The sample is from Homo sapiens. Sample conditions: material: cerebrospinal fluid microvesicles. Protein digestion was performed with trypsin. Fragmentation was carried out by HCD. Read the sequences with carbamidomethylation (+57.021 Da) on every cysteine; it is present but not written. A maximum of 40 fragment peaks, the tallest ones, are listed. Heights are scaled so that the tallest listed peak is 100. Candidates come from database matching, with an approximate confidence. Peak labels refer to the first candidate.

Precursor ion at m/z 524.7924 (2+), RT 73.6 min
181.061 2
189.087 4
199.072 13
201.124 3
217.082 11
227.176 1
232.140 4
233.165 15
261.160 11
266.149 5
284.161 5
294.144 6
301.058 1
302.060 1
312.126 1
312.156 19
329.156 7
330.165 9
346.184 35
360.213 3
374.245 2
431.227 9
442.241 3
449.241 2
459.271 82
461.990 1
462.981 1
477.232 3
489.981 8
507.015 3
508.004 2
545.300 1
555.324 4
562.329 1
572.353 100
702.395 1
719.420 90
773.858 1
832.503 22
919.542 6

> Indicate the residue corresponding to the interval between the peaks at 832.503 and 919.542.
The match is serine (S): gap 87.039, residue mass 87.032.

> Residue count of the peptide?
Length: 9 residues.

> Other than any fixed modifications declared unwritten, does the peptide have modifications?
No reportable modification.

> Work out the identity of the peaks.
  232.140 y2 +GR
  346.184 y3 +N
  459.271 y4 +I
  572.353 y5 +L
  719.420 y6 +F
  360.213 y6(2+)
  832.503 y7 +L
  919.542 y8 +S
  217.082 b2 +ES
  330.165 b3 +L
  477.232 b4 +F
  329.156 y3-NH3
  442.241 y4-NH3
  555.324 y5-NH3
  702.395 y6-NH3
  199.072 b2-H2O
  312.156 b3-H2O
  189.087 a2
  449.241 a4
  201.124 int. SL
  227.176 int. LI
  233.165 int. LF-CO
  261.160 int. LF
  374.245 int. LFL

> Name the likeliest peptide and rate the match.
ESLFLINGR (confident)

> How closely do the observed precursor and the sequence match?
The computed m/z is 524.7929; the error is therefore -1.0 ppm.

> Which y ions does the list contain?
y2, y3, y4, y5, y6, y7 and y8.

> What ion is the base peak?
m/z: 572.353 | Ion: y5 | Description: the last 5 residues (LINGR), charge 1+